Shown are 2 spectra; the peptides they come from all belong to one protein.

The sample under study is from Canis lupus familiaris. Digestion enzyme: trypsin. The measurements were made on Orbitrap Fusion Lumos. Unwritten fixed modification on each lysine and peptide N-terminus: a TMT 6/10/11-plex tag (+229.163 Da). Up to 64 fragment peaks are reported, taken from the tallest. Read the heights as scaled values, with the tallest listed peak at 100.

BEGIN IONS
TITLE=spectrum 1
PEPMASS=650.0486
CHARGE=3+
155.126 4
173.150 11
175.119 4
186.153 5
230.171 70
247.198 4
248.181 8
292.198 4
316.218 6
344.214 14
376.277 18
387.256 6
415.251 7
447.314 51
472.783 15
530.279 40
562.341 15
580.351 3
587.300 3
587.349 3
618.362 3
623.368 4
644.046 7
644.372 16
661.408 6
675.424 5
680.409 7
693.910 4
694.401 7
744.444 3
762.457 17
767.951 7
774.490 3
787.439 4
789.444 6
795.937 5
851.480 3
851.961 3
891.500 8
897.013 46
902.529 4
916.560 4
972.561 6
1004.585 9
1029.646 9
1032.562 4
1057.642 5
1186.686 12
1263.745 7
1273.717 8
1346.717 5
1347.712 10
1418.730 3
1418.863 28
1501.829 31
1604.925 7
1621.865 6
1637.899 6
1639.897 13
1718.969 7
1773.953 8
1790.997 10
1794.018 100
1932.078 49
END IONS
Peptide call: NADGKIESLDAK 0.99
Assigned peaks:
230.171 intact tag
316.218 a1
344.214 b1
376.277 y1
387.256 a2
415.251 b2
447.314 y2
472.783 b5++
530.279 b3
562.341 y3
587.300 b4
644.046 parent-H2O+++
644.372 parent-NH3+++
675.424 y4
693.910 b9++
744.444 y5-H2O
762.457 y5
891.500 y6
1004.585 y7
1029.646 a6
1057.642 b6
1186.686 b7
1273.717 b8
1418.863 y9
1501.829 b10
1604.925 y11

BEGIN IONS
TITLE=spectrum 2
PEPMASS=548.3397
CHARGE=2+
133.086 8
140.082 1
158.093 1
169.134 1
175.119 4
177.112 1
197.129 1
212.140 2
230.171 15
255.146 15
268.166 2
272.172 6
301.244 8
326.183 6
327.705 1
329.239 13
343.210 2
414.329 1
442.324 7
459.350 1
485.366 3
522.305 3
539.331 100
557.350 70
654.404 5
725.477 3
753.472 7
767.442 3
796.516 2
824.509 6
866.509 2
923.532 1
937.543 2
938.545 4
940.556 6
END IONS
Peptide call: VIDPVAPR 0.99
Assigned peaks:
158.093 y1-NH3
169.134 internal-PV-CO
175.119 y1
197.129 internal-PV
230.171 intact tag
255.146 y2-NH3
268.166 internal-PVA
272.172 y2
301.244 a1
326.183 y3-NH3
329.239 b1
343.210 y3
414.329 a2
442.324 b2
522.305 y5-NH3
539.331 y5
557.350 b3
654.404 b4
725.477 a5
753.472 b5
767.442 y7
796.516 a6
824.509 b6

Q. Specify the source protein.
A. Bifunctional glutamate/proline--tRNA ligase (EPRS1, A0A8P0SFT2).